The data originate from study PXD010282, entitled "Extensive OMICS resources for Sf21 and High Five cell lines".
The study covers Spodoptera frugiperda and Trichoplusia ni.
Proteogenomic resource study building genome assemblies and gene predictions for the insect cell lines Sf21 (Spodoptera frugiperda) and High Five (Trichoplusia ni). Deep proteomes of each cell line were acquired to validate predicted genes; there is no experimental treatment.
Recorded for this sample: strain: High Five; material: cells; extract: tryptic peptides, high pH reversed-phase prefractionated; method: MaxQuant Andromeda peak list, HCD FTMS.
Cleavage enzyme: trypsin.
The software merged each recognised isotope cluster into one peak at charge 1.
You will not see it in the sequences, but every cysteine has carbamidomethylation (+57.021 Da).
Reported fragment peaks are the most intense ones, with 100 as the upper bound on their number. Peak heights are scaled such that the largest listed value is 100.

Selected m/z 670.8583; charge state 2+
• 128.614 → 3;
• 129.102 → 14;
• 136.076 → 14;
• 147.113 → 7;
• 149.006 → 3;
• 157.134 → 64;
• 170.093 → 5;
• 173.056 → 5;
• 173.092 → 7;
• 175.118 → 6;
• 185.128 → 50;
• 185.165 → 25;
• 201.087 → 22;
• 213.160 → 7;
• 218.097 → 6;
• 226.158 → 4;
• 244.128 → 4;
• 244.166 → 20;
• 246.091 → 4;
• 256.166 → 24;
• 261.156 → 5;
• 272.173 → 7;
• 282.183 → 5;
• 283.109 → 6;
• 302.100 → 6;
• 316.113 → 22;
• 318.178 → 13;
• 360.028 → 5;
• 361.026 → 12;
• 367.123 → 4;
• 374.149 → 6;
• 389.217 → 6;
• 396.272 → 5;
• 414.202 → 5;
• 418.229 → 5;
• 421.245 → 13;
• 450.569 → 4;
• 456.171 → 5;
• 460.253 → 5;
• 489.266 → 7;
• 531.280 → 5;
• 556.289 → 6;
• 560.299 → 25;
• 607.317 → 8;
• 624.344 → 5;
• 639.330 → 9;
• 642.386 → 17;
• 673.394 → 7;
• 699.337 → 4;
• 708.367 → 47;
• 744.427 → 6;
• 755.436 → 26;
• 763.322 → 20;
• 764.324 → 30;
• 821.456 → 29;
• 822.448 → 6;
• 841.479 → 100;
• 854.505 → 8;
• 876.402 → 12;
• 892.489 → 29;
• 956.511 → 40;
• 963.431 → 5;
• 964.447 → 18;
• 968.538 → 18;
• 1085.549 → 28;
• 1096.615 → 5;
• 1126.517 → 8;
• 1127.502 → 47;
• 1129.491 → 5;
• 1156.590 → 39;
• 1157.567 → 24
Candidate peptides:
1) AIAEDPAIAAEAAK, 0.99
Molecular formula: C58H97N15O21 | Monoisotopic mass: 1339.6983 Da | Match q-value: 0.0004 | Residues the ladder does not order: A1-I2, E11-A13
Ion assignments:
147.113: y1
418.229: y4
489.266: y5
560.299: y6
673.394: y7
744.427: y8
841.479: y9
421.245: y9++
956.511: y10
1085.549: y11
1156.590: y12
185.128: b2
256.166: b3
129.102: y1-H2O
157.134: a2
282.183: internal PAI
316.113: internal AED